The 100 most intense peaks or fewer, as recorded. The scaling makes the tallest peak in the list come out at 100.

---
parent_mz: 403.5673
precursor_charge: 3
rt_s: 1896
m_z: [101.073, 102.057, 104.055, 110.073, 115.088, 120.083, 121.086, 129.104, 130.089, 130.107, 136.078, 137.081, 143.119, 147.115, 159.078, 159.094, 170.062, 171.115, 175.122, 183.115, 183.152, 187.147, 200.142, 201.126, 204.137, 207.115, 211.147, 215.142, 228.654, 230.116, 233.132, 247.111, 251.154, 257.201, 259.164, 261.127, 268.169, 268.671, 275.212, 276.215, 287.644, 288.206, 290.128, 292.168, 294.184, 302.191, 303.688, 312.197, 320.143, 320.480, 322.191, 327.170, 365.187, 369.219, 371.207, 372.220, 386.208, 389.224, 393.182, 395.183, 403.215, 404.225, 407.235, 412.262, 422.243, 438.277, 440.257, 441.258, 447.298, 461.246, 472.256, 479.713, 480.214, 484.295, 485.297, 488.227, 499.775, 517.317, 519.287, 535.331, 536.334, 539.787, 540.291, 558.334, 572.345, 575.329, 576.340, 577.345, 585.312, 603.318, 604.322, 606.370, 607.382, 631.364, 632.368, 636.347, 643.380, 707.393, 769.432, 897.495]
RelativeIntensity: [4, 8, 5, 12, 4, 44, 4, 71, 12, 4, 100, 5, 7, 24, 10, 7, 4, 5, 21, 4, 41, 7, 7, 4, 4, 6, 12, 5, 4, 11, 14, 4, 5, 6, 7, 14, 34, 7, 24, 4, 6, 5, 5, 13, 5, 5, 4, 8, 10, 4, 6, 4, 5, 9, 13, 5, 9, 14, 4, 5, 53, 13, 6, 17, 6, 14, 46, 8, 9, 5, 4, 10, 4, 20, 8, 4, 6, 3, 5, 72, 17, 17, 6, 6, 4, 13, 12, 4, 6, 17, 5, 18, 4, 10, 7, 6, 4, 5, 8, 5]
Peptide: PITGAYAPYKK
Confidence: secure, 99%
Modified residues: none
Calculated monoisotopic mass: 1207.6601 Da
Explained intensity: 60%
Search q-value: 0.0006
Protein's organism: Carnobacterium maltaromaticum
Labelled peaks:
| m/z | ion |
|---|---|
| 129.10 | y1-H2O |
| 130.09 | y1-NH3 |
| 130.11 | y1-H2O isotope |
| 136.08 | imm(Y) |
| 137.08 | imm(Y) isotope |
| 147.12 | y1 |
| 159.08 | internal-TG |
| 183.15 | a2 |
| 187.15 | internal-IT-CO |
| 211.15 | b2 |
| 215.14 | internal-IT |
| 230.12 | internal-TGA |
| 233.13 | internal-PY-CO |
| 257.20 | y2-H2O |
| 261.13 | internal-PY |
| 268.17 | y4^2 |
| 268.67 | y4^2 isotope |
| 275.21 | y2 |
| 276.22 | y2 isotope |
| 292.17 | internal-YK |
| 294.18 | b3-H2O |
| 303.69 | y5^2 |
| 312.20 | b3 |
| 369.22 | b4 |
| 389.22 | internal-PYK |
| 393.18 | internal-TGAY |
| 412.26 | a5 |
| 422.24 | b5-H2O |
| 438.28 | y3 |
| 440.26 | b5 |
| 441.26 | b5 isotope |
| 499.78 | y9^2 |
| 517.32 | y4-H2O |
| 535.33 | y4 |
| 536.33 | y4 isotope |
| 575.33 | a6 |
| 585.31 | b6-H2O |
| 603.32 | b6 |
| 604.32 | b6 isotope |
| 606.37 | y5 |
| 769.43 | y6 |
| 897.50 | y8 |

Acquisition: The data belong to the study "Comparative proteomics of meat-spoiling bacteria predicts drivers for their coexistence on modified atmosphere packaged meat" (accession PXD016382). Conditions of this sample: material: bacterial cells; medium: meat simulation medium; time: exponential growth phase. Protease for the digest: trypsin. Instrument = Q Exactive HF-X; fragmentation = HCD.